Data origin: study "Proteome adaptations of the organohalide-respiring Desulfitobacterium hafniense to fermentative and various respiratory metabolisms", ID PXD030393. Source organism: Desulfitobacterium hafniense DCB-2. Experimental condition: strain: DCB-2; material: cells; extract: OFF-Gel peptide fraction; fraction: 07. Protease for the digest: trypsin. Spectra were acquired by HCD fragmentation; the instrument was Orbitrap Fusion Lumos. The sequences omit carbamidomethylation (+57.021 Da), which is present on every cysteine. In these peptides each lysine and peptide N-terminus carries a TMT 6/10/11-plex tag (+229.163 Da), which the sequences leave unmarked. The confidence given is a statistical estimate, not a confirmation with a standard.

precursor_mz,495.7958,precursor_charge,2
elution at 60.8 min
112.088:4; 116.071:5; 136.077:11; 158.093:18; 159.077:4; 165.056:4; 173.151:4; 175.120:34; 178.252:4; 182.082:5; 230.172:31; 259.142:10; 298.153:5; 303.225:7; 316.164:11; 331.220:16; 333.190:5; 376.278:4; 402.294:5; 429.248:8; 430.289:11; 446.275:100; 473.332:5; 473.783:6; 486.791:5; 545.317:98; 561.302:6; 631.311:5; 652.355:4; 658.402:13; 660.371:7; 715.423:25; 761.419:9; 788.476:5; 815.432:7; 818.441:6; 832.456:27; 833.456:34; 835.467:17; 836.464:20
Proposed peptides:
* TVDLGTR, firm, 99%
Modified residues: only the fixed ones
Formula: C39[13C]4H76N11[15N]O14
Error: +6.3 ppm
Matched intensity: 69%
Cleavages seen: 6 of 6
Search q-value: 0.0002
Source protein: Uncharacterized protein (Dhaf_0385, B8G1S9)
Matched peaks: Imm-R-NH3 = 112.088, y1-NH3 = 158.093, internal GT = 159.077, y1 = 175.120, tag ion = 230.172, y2-NH3 = 259.142, a1 = 303.225, y3-NH3 = 316.164, b1 = 331.220, y3 = 333.190, a2 = 402.294, y4-NH3 = 429.248, b2 = 430.289, y4 = 446.275, precursor-H2O^2 = 486.791, b3 = 545.317, y5 = 561.302, b4 = 658.402, y6 = 660.371, b5 = 715.423